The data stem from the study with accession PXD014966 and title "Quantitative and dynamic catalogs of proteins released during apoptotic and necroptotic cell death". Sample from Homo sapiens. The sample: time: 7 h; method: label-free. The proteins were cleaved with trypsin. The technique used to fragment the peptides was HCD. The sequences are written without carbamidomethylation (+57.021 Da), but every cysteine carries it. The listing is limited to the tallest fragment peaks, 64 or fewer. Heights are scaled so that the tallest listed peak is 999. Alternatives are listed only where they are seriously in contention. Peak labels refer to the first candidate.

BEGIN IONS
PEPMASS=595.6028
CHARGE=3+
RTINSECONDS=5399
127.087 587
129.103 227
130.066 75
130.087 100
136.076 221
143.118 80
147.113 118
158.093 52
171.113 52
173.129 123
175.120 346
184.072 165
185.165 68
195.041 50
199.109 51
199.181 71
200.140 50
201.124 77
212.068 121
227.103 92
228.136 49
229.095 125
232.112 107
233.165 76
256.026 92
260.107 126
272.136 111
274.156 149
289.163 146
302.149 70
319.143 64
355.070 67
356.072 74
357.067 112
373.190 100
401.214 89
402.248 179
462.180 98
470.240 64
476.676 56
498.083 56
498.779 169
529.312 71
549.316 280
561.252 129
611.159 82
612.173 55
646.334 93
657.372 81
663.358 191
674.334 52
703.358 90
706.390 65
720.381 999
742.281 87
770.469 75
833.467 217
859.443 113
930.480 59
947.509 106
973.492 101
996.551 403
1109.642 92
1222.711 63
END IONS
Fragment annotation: 720.381 is y(6), 175.120 is y(1), 549.316 is y(4), 833.467 is y(7), 663.358 is y(5), 402.248 is y(3), 289.163 is y(2), 229.095 is b(2), 212.068 is b(2)-NH3, 272.136 is y(2)-NH3, 947.509 is y(8), 646.334 is y(5)-NH3, 703.358 is y(6)-NH3, 319.143 is GNF internal, 930.480 is y(8)-NH3, 498.083 is b(4), 158.093 is y(1)-NH3
Plausible peptides:
1) NNSELLNNLGNFINR with an iron(III) ion in place of three protons (+52.911 Da); the site is not settled (confidence 0.90)
Protein: Methionine--tRNA ligase, cytoplasmic (MARS1, P56192) | Observed mass: 1783.787 Da